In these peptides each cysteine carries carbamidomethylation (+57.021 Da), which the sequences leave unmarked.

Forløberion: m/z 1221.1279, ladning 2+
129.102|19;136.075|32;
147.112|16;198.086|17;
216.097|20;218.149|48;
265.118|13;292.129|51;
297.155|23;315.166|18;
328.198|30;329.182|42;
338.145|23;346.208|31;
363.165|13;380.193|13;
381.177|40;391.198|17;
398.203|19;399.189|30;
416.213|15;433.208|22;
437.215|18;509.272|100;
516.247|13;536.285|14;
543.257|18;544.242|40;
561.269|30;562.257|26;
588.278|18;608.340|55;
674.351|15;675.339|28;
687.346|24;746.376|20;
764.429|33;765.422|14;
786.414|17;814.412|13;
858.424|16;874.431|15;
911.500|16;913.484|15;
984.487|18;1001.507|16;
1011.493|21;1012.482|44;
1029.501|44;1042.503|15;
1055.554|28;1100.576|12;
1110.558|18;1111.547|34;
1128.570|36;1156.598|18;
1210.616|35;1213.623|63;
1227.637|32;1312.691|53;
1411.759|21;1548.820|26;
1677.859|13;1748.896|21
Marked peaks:
147.11	y1+
218.15	y2+
346.21	y3+
509.27	y4+
608.34	y5+
764.43	y7+
911.50	y8+
1055.55	y10+
1156.60	y11+
1213.62	y12+
1312.69	y13+
1411.76	y14+
1548.82	y15+
1677.86	y16+
1748.90	y17+
216.10	b2+
315.17	b3+
416.21	b4+
1029.50	b9+
1128.57	b10+
1227.64	b11+
129.10	y1-H2O+
328.20	y3-H2O+
329.18	y3-NH3+
198.09	b2-H2O+
297.16	b3-H2O+
398.20	b4-H2O+
399.19	b4-NH3+
561.27	b5-H2O+
562.26	b5-NH3+
674.35	b6-H2O+
675.34	b6-NH3+
746.38	b7-NH3+
874.43	b8-H2O+
1011.49	b9-H2O+
1012.48	b9-NH3+
1110.56	b10-H2O+
1111.55	b10-NH3+
1210.62	b11-NH3+
858.42	b17-H2O++
1001.51	a9+
1100.58	a10+
265.12	TY internal
292.13	YQ internal
338.15	AEH internal
363.17	YQA internal
391.20	VYQ internal
437.22	AEHV internal
136.08	immonium Y
Peptide: QSVTYIAEHVVGTGSFGVVYQAK via the M+1 peak
Match confidence: 99%
Formula: C111H170N28O34; Calculated mass: 2439.2434 Da; Intensity explained: 83%; Cleavages seen: 18 of 22; From protein: non-specific serine/threonine protein kinase (Os03g0841800, Q0DLX0); Protein's organism: Oryza sativa; Neutral mass: 2440.241 Da (M+1 peak); Order not shown by the fragments: Q1-S2, Y5-I6, G14-S15, G17-V18

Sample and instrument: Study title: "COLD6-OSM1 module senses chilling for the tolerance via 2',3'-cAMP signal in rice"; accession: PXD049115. Organism: Oryza sativa. Sample conditions: material: seedling; genotype: COLD6ind-GFP transgenic; treatment: chilling 4 °C; time: 1 h chilling, three-leaf stage; extract: anti-GFP co-immunoprecipitation. The protein sample was treated with trypsin for digestion. Spectra were recorded on Orbitrap Fusion Lumos using HCD fragmentation.